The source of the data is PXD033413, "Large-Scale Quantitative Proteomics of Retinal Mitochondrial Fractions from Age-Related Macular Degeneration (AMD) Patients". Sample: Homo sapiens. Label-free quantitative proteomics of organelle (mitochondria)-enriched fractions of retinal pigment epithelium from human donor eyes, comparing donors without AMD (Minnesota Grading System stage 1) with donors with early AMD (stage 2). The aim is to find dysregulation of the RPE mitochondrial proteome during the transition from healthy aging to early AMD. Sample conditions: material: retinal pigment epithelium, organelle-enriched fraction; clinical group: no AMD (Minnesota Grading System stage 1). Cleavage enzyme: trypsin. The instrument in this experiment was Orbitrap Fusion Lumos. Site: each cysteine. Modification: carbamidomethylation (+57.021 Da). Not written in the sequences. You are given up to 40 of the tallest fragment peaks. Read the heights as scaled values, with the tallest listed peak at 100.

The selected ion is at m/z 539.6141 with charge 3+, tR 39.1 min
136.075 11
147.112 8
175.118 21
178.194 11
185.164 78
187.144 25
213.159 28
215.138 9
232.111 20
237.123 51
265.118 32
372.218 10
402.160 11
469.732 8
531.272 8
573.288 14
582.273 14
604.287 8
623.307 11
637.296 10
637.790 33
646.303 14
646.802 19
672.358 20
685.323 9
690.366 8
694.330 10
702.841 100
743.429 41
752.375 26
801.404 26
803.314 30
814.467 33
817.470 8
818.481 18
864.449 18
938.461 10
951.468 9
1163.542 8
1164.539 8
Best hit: IVLQN(-17.03)GAHEVFNHR, probability 0.70
Precursor neutral mass: 1615.820 Da
Marked peaks:
136.075 11 n/a
147.112 8 n/a
175.118 21 y1
178.194 11 n/a
185.164 78 a2
187.144 25 n/a
213.159 28 b2
215.138 9 n/a
232.111 20 n/a
237.123 51 n/a
265.118 32 n/a
372.218 10 n/a
402.160 11 n/a
469.732 8 y7++
531.272 8 n/a
573.288 14 y4
582.273 14 y10++
604.287 8 n/a
623.307 11 n/a
637.296 10 y11-H2O++
637.790 33 y11-NH3++
646.303 14 y11++
646.802 19 y11++ isotope
672.358 20 y5
685.323 9 n/a
690.366 8 n/a
694.330 10 y12-NH3++
702.841 100 y12++
743.429 41 n/a
752.375 26 y13++
801.404 26 y6
803.314 30 n/a
814.467 33 n/a
817.470 8 n/a
818.481 18 n/a
864.449 18 n/a
938.461 10 y7
951.468 9 n/a
1163.542 8 y10
1164.539 8 y10 isotope